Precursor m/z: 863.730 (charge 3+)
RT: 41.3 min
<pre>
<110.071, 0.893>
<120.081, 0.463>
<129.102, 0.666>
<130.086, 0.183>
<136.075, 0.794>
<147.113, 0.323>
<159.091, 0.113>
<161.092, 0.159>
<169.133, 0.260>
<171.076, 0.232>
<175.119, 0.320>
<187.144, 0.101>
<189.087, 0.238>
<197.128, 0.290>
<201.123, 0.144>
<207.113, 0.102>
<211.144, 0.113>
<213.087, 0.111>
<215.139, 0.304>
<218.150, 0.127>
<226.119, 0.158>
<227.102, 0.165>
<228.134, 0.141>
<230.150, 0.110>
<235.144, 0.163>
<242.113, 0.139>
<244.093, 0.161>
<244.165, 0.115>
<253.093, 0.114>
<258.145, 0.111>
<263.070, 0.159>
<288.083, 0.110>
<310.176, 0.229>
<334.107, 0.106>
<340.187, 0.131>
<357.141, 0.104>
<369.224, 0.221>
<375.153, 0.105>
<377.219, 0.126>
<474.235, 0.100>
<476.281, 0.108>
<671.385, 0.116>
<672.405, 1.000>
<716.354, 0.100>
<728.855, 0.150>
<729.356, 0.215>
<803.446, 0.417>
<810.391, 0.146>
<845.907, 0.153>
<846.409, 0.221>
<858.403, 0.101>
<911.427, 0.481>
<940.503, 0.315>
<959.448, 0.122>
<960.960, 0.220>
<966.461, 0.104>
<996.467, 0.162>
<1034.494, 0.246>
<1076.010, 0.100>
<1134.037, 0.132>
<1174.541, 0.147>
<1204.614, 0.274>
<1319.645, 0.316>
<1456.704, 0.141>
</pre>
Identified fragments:
175.12 y1
476.28 y4
672.41 y6
803.45 y7
940.50 y8
1204.61 y10
1319.65 y11
1456.70 y12
728.86 y12^2+
810.39 y13^2+
845.91 y14^2+
911.43 y15^2+
960.96 y16^2+
1034.49 y17^2+
189.09 b2
375.15 b4
171.08 b2-18
242.11 b3-18
357.14 b4-18
161.09 a2
169.13 internal PV-28
187.14 internal IT-28
197.13 internal PV
201.12 internal SI
215.14 internal IT
253.09 internal HD
263.07 internal DM[Oxidation]
334.11 internal ADM[Oxidation]
110.07 Imm-H
120.08 Imm-F
136.08 Imm-Y
729.36 y12^2+ isotope
846.41 y14^2+ isotope
Best match: TSADM[Oxidation]FVMAYHDTYHMPVSITR - highly likely
Modifications: oxidation on M5 | Molecular formula: C113H169N29O35S3 | Bond coverage: 15 of 21 | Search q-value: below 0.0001 | Precursor neutral mass: 2588.168 Da | Residues whose order the peaks leave open: T1-S2, A3-D4, T13-Y14, P17-V18, S19-T21

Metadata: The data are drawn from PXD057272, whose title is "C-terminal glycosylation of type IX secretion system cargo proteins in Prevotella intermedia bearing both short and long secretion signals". The sample was taken from Prevotella intermedia ATCC 25611 = DSM 20706. Sample conditions: strain: ATCC 25611; medium: brain-heart infusion and tryptic soy broth with hemin, vitamin K and cysteine; time: 24 h growth. Enzymatic digestion was performed using trypsin. What were the spectra measured on? Orbitrap Fusion Lumos.